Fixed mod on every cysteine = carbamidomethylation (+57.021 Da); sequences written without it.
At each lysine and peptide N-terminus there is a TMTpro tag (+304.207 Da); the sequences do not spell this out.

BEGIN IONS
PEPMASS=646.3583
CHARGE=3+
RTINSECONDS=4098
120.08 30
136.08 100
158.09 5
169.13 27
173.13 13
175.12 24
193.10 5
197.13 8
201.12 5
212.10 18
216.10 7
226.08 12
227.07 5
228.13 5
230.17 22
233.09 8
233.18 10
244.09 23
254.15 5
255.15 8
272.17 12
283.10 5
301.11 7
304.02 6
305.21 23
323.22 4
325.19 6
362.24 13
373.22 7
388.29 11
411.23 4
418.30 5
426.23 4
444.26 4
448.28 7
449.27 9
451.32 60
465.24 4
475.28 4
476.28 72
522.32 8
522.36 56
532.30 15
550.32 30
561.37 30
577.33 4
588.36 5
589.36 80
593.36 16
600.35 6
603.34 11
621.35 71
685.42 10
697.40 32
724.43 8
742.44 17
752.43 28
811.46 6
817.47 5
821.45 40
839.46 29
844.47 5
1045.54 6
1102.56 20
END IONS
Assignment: GNIYSINEGYAK - 99%
Mods: only the fixed ones
Formula: C75[13C]14H139N17[15N]4O26
Error: -1.1 ppm
Intensity explained: 57%
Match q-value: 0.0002
From protein: Fructose-1,6-bisphosphatase 1 (Fbp1, P19112)
Position in protein: 207-218
Residues whose order the peaks leave open: I6-E8
Ions assigned: 136.08: Imm-Y, 173.13: int. SI-CO, 201.12: int. SI, 216.10: int. NE-CO, 226.08: int. NE-H2O, 228.13: int. NI, 244.09: int. NE, 283.10: int. NEG-H2O, 301.11: int. NEG, 305.21: cleaved tag, 362.24: b1, 448.28: a2, 451.32: y1, 476.28: b2, 522.36: y2, 561.37: a3, 589.36: b3, 685.42: y3, 724.43: y4-H2O, 742.44: y4, 752.43: b4, 811.46: a5, 821.45: b5-H2O, 839.46: b5

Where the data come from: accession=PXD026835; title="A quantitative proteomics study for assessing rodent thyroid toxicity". organism=Rattus norvegicus. Conditions of this sample: strain: Wistar (RjHan:WI), male; material: liver; fraction: 2. Protein digestion was performed with trypsin. MS instrument: Q Exactive HF | fragmentation: HCD.